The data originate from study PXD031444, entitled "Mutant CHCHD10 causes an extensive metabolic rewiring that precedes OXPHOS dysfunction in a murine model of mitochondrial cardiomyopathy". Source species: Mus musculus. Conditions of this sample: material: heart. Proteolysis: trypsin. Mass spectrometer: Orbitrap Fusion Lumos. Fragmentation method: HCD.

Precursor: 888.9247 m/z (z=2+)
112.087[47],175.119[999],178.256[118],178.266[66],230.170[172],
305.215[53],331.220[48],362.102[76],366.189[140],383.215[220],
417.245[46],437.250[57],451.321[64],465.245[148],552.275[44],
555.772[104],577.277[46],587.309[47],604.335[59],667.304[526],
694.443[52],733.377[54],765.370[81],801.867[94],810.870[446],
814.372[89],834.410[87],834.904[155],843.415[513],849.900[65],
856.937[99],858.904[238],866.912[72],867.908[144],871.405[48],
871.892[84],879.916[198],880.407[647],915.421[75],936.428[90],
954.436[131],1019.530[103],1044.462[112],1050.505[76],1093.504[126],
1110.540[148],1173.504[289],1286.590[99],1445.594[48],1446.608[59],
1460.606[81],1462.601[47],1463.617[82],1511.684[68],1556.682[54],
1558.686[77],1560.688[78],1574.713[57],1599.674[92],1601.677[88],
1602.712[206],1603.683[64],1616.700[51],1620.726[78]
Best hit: [+304.2071]-C[+57.0215]SDFTEEIC[+57.0215]RR
Probability correct: 99%
Calculated mass: 1775.8255 Da
Backbone bonds with an ion: 10 of 10
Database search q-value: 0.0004
From protein: Isocitrate dehydrogenase [NAD] subunit alpha, mitochondrial (Idh3a, Q9D6R2)
Organism: Mus musculus
Marked peaks:
y1	175.119
y2	331.220
y4	604.335
y5	733.377
y8	1110.540
y8²⁺	555.772
b1	465.245
b2	552.275
b3	667.304
b4	814.372
b5	915.421
b6	1044.462
b7	1173.504
b8	1286.590
b9	1446.608
b10	1602.712
b10²⁺	801.867
y4-NH3	587.309
y8-NH3	1093.504
a1	437.250
parent-H2O²⁺	879.916
parent-NH3²⁺	880.407
immonium R-NH3	112.087
tag ion	305.215